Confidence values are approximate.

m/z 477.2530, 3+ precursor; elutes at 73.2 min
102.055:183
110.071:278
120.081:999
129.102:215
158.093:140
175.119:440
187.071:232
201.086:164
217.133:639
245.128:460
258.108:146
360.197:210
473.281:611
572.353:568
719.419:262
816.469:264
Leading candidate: AGEAEGVPFVLNAR - firm
Mods: none; Formula: C63H100N18O20; Calculated mass: 1428.7361 Da; Mass error: +0.7 ppm; Bonds covered: 7 of 13; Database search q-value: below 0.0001; Neutral mass: 1428.737 Da
Labelled peaks:
| m/z | ion |
|---|---|
| 102.06 | Imm-E |
| 120.08 | Imm-F |
| 158.09 | y(1)-NH3 |
| 175.12 | y(1) |
| 187.07 | int. GE |
| 201.09 | int. EA |
| 217.13 | int. PF-CO |
| 245.13 | int. PF |
| 258.11 | b(3) |
| 360.20 | y(3) |
| 473.28 | y(4) |
| 572.35 | y(5) |
| 719.42 | y(6) |
| 816.47 | y(7) |

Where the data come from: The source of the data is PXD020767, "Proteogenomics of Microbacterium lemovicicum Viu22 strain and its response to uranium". Sample: Microbacterium sp. LEw-1055. Recorded for this sample: strain: Viu22. Digest: trypsin. Instrument | Q Exactive HF.